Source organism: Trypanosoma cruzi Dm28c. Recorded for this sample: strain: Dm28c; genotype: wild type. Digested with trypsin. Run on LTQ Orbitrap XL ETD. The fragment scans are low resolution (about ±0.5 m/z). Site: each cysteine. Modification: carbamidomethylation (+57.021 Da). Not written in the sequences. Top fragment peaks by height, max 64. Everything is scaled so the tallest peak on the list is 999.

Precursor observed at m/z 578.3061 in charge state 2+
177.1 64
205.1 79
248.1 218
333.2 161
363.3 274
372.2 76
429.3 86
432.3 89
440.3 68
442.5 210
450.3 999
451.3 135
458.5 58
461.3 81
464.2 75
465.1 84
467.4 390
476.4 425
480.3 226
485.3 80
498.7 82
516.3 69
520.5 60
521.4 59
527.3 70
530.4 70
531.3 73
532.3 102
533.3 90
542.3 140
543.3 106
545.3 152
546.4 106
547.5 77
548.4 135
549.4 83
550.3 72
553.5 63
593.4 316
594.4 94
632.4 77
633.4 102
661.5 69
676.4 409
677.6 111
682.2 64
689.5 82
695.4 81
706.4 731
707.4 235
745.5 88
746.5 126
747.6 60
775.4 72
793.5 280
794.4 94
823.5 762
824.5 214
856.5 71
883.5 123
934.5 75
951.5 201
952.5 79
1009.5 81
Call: GFQFLLSDTK
Estimated confidence: 99%
Not ruled out: none found
Calculated monoisotopic mass: 1154.5972 Da; Error: +0.4 ppm; Explained intensity: 69%; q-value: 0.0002; Source protein: ARM-like helical domain-containing protein (TCDM_01035, V5BAD3); Neutral mass: 1154.598 Da; Residues whose order the peaks leave open: G1-F2
Assignments:
177.1,a2+
205.1,b2+
248.1,y2+
333.2,b3+
363.3,y3+
432.3,y4-H2O+
450.3,y4+
451.3,y4+ isotope
467.4,y8-H2O++
476.4,y8++
480.3,b4+
545.3,y5-H2O+
593.4,b5+
594.4,b5+ isotope
676.4,y6+
677.6,y6+ isotope
689.5,b6-NH3+
706.4,b6+
707.4,b6+ isotope
775.4,b7-H2O+
793.5,b7+
794.4,b7+ isotope
823.5,y7+
824.5,y7+ isotope
934.5,y8-NH3+
951.5,y8+
952.5,y8+ isotope
1009.5,b9+